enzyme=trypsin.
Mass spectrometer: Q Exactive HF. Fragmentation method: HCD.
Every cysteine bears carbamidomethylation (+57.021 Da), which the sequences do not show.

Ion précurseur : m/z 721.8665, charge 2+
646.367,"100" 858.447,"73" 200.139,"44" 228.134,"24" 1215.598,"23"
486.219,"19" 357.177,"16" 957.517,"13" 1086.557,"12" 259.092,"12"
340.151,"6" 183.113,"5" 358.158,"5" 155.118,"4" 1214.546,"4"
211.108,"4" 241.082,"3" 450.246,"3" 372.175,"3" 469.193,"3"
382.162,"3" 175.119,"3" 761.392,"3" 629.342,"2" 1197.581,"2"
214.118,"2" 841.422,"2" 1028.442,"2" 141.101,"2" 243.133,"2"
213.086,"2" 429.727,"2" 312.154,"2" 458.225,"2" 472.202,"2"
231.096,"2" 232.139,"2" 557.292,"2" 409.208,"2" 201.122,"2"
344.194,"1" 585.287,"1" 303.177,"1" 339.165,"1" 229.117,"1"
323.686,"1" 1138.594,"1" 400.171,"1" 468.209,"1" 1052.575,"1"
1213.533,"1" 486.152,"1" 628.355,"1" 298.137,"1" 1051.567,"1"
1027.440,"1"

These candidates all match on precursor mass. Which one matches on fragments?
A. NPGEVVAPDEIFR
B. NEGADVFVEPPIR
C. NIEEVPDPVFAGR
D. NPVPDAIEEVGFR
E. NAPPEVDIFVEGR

Chosen: C (NIEEVPDPVFAGR). The matched b and y ions number 1 for A, 1 for B, 16 for C, 1 for D and 2 for E.

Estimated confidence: 99%
Matched peaks: 175.119 [y1]; 200.139 [a2]; 201.122 [internal EV-28]; 211.108 [b2-17]; 213.086 [internal PD]; 228.134 [b2]; 229.117 [internal EV]; 231.096 [internal EE-28]; 232.139 [y2]; 241.082 [internal EE-18]; 243.133 [internal IE]; 259.092 [internal EE]; 303.177 [y3]; 312.154 [internal VPD]; 323.686 [y6^2]; 339.165 [b3-18]; 340.151 [b3-17]; 344.194 [internal PVF]; 357.177 [b3]; 358.158 [internal EEV]; 372.175 [internal IEE]; 409.208 [internal VPDP]; 429.727 [y8^2]; 450.246 [y4]; 458.225 [a4]; 468.209 [b4-18]; 469.193 [b4-17]; 486.219 [b4]; 557.292 [a5]; 585.287 [b5]; 629.342 [y6-17]; 646.367 [y6]; 761.392 [y7]; 841.422 [y8-17]; 858.447 [y8]; 957.517 [y9]; 1086.557 [y10]; 1197.581 [y11-18]; 1215.598 [y11]